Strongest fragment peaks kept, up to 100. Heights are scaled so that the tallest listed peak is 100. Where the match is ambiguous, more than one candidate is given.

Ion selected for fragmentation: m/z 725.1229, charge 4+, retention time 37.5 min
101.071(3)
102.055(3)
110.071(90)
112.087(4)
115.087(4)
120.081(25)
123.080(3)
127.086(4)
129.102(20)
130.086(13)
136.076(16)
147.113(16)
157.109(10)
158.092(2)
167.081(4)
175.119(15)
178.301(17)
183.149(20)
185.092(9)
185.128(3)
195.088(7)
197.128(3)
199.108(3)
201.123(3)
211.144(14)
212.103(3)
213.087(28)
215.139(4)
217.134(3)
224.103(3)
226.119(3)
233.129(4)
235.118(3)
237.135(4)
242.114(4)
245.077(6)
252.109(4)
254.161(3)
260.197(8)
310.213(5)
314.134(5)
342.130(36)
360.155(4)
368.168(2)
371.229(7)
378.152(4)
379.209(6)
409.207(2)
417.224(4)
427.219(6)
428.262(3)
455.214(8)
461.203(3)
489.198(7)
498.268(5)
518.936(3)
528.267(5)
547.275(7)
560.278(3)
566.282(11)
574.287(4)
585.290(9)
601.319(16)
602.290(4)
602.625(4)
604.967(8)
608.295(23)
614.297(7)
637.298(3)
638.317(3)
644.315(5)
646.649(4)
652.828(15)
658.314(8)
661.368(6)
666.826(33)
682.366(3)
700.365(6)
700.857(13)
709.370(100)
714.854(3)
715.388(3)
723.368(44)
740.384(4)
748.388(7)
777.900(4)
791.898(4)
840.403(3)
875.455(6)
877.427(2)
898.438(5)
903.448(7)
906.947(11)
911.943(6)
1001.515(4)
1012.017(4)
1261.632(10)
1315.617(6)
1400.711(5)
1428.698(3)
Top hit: RPYPSRYPGSGGGIHGGGSPIVFPDEIK, 99%
Mods: none | Calculated mass: 2896.4620 Da | Error: +0.2 ppm | Bond coverage: 15 of 27 | Protein match: C-type lectin domain-containing protein (O3P69_014646, A0AAW0TXA8) | Measured neutral mass: 2896.462 Da | Stretches of unproven order: R1-P2, P4-R6, Y7-G12, I21-V22, F23-E26
What each peak is: 102.055 (imm. E); 110.071 (imm. H); 112.087 (imm. R-NH3); 120.081 (imm. F); 129.102 (y1-H2O); 130.086 (y1-NH3); 136.076 (imm. Y); 147.113 (y1); 167.081 (int. PS-H2O); 183.149 (int. PI-CO); 185.092 (int. PS); 195.088 (int. HG); 211.144 (int. PI); 213.087 (int. PD); 224.103 (int. PGS-H2O); 237.135 (b2-NH3); 242.114 (int. PGS); 245.077 (int. DE); 252.109 (int. HGG); 254.161 (b2); 260.197 (y2); 310.213 (int. PIV); 342.130 (int. PDE); 360.155 (int. FPD); 371.229 (y3-H2O); 379.209 (b6²⁺); 417.224 (b3); 455.214 (int. PDEI); 489.198 (int. FPDE); 528.267 (b15³⁺); 547.275 (b16³⁺); 566.282 (b17³⁺); 585.290 (b18³⁺); 614.297 (b19³⁺); 638.317 (b12²⁺); 646.649 (b20³⁺); 658.314 (b13-NH3²⁺); 666.826 (b13²⁺); 714.854 (b14-NH3²⁺); 723.368 (b14²⁺); 740.384 (b6-NH3); 748.388 (y6); 791.898 (b15²⁺); 840.403 (b17-NH3²⁺); 877.427 (b18²⁺); 903.448 (b7-NH3); 911.943 (b19-H2O²⁺); 1315.617 (b13-NH3); 1428.698 (b14-NH3)

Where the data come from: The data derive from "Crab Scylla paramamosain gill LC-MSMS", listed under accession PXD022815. Sample from Scylla paramamosain. Digestion of the proteins employed trypsin. Fragmentation was carried out by HCD, with Orbitrap Fusion Lumos as the instrument.